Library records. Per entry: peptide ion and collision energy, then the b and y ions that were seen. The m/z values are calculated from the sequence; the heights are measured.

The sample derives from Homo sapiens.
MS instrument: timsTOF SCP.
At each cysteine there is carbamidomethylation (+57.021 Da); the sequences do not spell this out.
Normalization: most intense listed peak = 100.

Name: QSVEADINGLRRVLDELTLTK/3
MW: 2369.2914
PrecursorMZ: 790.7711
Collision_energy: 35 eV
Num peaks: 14
248.160 55 y2
315.166 91 b3
630.273 45 b6
704.419 44 y6
728.946 41 y12^2
757.457 69 y13^2
898.469 74 b16^2
928.534 66 y16^2
964.052 100 y17^2
1028.573 47 y18^2
1062.076 71 b19^2
1078.108 77 y19^2
1112.600 67 b20^2
1121.624 61 y20^2

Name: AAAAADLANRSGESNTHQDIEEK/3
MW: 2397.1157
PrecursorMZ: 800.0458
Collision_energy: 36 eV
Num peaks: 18
276.155 36 y2
285.156 41 b4
356.193 56 b5
405.198 63 y3
471.220 24 b6
518.282 48 y4
584.304 32 b7
633.309 40 y5
655.341 46 b8
665.299 67 y11^2
750.856 68 b16^2
761.368 33 y6
898.427 64 y7
964.459 100 y17^2
1021.972 72 y18^2
1057.491 58 y19^2
1093.009 36 y20^2
1128.528 72 y21^2

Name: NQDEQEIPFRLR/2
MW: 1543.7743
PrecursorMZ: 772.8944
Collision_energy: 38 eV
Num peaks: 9
243.109 72 b2
358.136 57 b3
444.304 100 y3
615.237 80 b5
688.425 50 y5
744.279 75 b6
801.509 41 y6
857.364 64 b7
1370.670 77 b11